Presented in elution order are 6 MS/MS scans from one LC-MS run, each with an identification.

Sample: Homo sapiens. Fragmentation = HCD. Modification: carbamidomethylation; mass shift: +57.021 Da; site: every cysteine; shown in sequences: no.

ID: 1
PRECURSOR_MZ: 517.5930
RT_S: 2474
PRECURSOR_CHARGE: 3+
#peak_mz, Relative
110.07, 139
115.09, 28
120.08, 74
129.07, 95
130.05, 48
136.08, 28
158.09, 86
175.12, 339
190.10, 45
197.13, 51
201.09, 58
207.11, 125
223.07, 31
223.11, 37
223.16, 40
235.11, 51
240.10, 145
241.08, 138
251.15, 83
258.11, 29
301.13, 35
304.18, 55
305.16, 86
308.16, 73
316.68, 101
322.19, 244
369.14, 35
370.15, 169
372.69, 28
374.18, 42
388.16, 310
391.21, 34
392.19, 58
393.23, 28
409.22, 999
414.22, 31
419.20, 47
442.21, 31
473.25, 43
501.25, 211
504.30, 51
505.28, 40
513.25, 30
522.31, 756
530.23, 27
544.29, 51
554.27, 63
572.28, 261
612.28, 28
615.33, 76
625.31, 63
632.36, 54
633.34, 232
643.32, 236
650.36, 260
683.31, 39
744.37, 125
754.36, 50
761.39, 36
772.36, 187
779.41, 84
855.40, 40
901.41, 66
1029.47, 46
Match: SYHLAAEEQLSFR
P(correct): 99%
Runners-up: none
Annotated peaks:
110.07 Imm-H
120.08 Imm-F
136.08 Imm-Y
158.09 y(1)-17
175.12 y(1)
201.09 internal AE
207.11 internal SF-28
223.11 a(2)
223.16 internal HL-28
235.11 internal SF
240.10 internal EQ-18
251.15 internal HL
258.11 internal EQ
301.13 internal YH
304.18 y(2)-18
305.16 y(2)-17
316.68 y(5)-18^2+
322.19 y(2)
370.15 b(3)-18
388.16 b(3)
391.21 y(3)-18
392.19 y(3)-17
409.22 y(3)
414.22 internal YHL
442.21 b(8)-18^2+
473.25 a(4)
501.25 b(4)
504.30 y(4)-18
505.28 y(4)-17
522.31 y(4)
544.29 a(5)
554.27 b(5)-18
572.28 b(5)
615.33 a(6)
625.31 b(6)-18
632.36 y(5)-18
633.34 y(5)-17
643.32 b(6)
650.36 y(5)
744.37 a(7)
754.36 b(7)-18
761.39 y(6)-18
772.36 b(7)
779.41 y(6)
901.41 b(8)
1029.47 b(9)

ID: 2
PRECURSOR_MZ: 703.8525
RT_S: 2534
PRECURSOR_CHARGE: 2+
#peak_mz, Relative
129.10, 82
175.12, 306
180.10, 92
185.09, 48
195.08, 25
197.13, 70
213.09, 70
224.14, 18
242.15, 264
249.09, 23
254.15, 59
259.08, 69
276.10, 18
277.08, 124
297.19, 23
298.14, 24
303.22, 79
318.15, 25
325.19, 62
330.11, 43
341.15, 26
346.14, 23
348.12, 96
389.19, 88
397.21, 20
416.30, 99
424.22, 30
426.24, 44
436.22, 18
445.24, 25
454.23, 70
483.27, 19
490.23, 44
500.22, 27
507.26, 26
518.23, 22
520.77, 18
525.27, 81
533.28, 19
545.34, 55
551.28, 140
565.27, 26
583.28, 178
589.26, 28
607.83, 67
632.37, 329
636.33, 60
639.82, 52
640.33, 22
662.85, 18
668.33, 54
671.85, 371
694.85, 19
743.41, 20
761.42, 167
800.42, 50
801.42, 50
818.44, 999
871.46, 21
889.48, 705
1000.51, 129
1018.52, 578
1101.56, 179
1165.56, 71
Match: AGLM(+15.99)EAGESELKR
P(correct): 99%
Runners-up: none
Annotated peaks:
175.12 y(1)
224.14 b(3)-18
242.15 b(3)
249.09 internal M(+15.99)E-28
259.08 internal M(+15.99)E-18
277.08 internal M(+15.99)E
303.22 y(2)
318.15 internal GLM(+15.99)
325.19 b(4)-64
330.11 internal M(+15.99)EA-18
348.12 internal M(+15.99)EA
389.19 b(4)
416.30 y(3)
445.24 y(8)^2+
454.23 b(5)-64
490.23 a(5)
500.22 b(5)-18
518.23 b(5)
525.27 b(6)-64
545.34 y(4)
551.28 y(10)-64^2+
583.28 y(10)^2+
589.26 b(6)
607.83 y(11)-64^2+
632.37 y(5)
636.33 y(12)-64^2+
639.82 y(11)^2+
668.33 y(12)^2+
671.85 precursor-64^2+
694.85 precursor-18^2+
761.42 y(6)
818.44 y(7)
889.48 y(8)
1000.51 y(9)-18
1018.52 y(9)
1101.56 y(10)-64
1165.56 y(10)

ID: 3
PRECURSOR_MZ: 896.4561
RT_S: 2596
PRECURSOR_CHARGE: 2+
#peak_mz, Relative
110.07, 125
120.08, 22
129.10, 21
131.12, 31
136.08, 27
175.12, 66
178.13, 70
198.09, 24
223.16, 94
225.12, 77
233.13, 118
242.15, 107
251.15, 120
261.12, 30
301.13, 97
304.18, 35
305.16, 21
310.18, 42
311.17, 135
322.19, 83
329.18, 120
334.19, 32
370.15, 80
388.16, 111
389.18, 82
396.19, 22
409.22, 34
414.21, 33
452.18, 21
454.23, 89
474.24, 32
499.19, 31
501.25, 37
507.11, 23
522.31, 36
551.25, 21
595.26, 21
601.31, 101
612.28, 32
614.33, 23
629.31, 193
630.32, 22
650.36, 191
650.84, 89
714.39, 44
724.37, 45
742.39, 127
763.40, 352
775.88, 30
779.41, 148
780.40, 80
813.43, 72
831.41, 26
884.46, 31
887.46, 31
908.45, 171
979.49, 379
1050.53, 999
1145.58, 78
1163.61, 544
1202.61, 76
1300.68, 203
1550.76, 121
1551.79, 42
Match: LQSYHLAAEEQLSFR
P(correct): 99%
Runners-up: none
Annotated peaks:
110.07 Imm-H
120.08 Imm-F
136.08 Imm-Y
175.12 y(1)
223.16 internal HL-28
225.12 b(2)-17
242.15 b(2)
251.15 internal HL
301.13 internal YH
304.18 y(2)-18
305.16 y(2)-17
311.17 b(3)-18
322.19 y(2)
329.18 b(3)
370.15 internal SYH-18
388.16 internal SYH
409.22 y(3)
414.21 internal YHL
474.24 b(4)-18
501.25 internal SYHL
522.31 y(4)
601.31 a(5)
612.28 b(5)-17
629.31 b(5)
650.36 y(5)
650.84 y(11)^2+
714.39 a(6)
724.37 b(6)-18
742.39 b(6)
775.88 y(13)^2+
779.41 y(6)
813.43 b(7)
831.41 y(14)-17^2+
884.46 b(8)
887.46 precursor-18^2+
908.45 y(7)
979.49 y(8)
1050.53 y(9)
1163.61 y(10)
1300.68 y(11)
1550.76 y(13)

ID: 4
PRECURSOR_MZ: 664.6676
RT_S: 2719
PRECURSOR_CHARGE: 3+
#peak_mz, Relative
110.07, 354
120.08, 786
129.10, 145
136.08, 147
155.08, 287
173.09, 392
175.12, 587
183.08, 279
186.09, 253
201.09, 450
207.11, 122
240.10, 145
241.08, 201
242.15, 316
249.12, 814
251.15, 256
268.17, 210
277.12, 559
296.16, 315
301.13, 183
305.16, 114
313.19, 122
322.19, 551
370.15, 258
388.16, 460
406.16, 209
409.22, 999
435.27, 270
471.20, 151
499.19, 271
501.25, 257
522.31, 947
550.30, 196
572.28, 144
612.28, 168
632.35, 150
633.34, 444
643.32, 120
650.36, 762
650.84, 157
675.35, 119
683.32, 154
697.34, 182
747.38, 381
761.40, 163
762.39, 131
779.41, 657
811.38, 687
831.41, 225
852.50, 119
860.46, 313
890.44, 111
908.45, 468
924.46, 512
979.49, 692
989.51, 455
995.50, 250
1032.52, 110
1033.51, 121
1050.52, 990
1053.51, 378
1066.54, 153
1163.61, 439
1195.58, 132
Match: Q(+0.98)ALQSYHLAAEEQLSFR
P(correct): 85%
Runners-up: QALQ(+0.98)SYHLAAEEQLSFR - 15%
Positional isomers that this scan does not fully resolve.
Annotated peaks (best match):
110.07 Imm-H
120.08 Imm-F
136.08 Imm-Y
173.09 a(2)
175.12 y(1)
183.08 b(2)-18
201.09 b(2)
242.15 internal LQ
251.15 internal HL
296.16 b(3)-18
301.13 internal YH
305.16 y(2)-17
313.19 internal ALQ
322.19 y(2)
370.15 internal SYH-18
388.16 internal SYH
409.22 y(3)
501.25 internal SYHL
522.31 y(4)
632.35 y(5)-18
633.34 y(5)-17
650.36 y(5)
650.84 y(11)^2+
761.40 y(6)-18
779.41 y(6)
811.38 b(7)-18
831.41 y(14)-17^2+
890.44 y(7)-18
908.45 y(7)
924.46 b(8)-18
979.49 y(8)
995.50 b(9)-18
1032.52 y(9)-18
1050.52 y(9)
1066.54 b(10)-18
1163.61 y(10)
1195.58 b(11)-18

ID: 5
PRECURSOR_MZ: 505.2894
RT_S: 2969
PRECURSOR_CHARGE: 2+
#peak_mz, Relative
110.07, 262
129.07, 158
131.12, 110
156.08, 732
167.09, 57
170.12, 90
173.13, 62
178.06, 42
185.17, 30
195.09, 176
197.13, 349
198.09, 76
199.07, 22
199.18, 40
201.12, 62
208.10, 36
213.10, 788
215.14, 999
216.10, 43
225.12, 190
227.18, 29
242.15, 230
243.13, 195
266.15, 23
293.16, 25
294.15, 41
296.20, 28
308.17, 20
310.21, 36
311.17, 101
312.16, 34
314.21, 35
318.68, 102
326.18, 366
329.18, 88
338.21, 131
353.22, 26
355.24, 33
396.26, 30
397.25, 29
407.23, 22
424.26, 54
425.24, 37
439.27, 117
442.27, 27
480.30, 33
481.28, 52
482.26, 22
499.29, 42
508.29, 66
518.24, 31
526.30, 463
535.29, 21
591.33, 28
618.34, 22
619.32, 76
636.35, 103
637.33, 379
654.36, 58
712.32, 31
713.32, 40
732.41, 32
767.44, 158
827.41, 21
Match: EILQSLLGH
P(correct): 99%
Runners-up: none
Annotated peaks:
110.07 Imm-H
156.08 y(1)
173.13 internal SL-28
195.09 y(2)-18
198.09 internal QS-18
199.18 internal IL-28
201.12 internal SL
213.10 y(2)
215.14 a(2)
216.10 internal QS
225.12 b(2)-18
227.18 internal IL
242.15 internal LQ
243.13 b(2)
296.20 internal SLL-18
308.17 y(3)-18
311.17 internal LQS-18
314.21 internal SLL
318.68 y(6)-18^2+
326.18 y(3)
329.18 internal LQS
338.21 b(3)-18
355.24 internal ILQ
439.27 y(4)
442.27 internal ILQS
508.29 y(5)-18
526.30 y(5)
636.35 y(6)-18
637.33 y(6)-17
654.36 y(6)
767.44 y(7)

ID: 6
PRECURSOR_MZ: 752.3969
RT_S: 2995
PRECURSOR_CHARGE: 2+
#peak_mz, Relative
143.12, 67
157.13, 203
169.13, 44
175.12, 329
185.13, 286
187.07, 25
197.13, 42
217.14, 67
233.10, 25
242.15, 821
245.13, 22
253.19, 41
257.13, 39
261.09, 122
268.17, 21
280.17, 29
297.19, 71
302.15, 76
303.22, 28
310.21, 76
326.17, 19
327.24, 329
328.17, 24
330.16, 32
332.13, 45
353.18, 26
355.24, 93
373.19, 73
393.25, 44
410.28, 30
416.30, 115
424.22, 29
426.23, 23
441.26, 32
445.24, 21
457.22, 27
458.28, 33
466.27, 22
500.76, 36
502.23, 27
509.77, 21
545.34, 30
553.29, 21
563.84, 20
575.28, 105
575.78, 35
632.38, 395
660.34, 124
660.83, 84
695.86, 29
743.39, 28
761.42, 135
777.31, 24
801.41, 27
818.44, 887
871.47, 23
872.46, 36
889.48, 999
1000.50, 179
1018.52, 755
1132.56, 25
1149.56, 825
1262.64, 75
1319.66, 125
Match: LAGLMEAGESELKR
P(correct): 99%
Runners-up: none
Annotated peaks:
157.13 a(2)
175.12 y(1)
185.13 b(2)
187.07 internal GE
217.14 internal LM-28
233.10 internal ME-28
242.15 b(3)
245.13 internal LM
261.09 internal ME
302.15 internal GLM
303.22 y(2)
327.24 a(4)
332.13 internal MEA
355.24 b(4)
373.19 internal AGLM
416.30 y(3)
445.24 y(8)^2+
500.76 y(9)-18^2+
509.77 y(9)^2+
545.34 y(4)
575.28 y(10)^2+
632.38 y(5)
660.34 y(12)^2+
695.86 y(13)^2+
761.42 y(6)
801.41 y(7)-17
818.44 y(7)
871.47 y(8)-18
872.46 y(8)-17
889.48 y(8)
1000.50 y(9)-18
1018.52 y(9)
1149.56 y(10)
1262.64 y(11)
1319.66 y(12)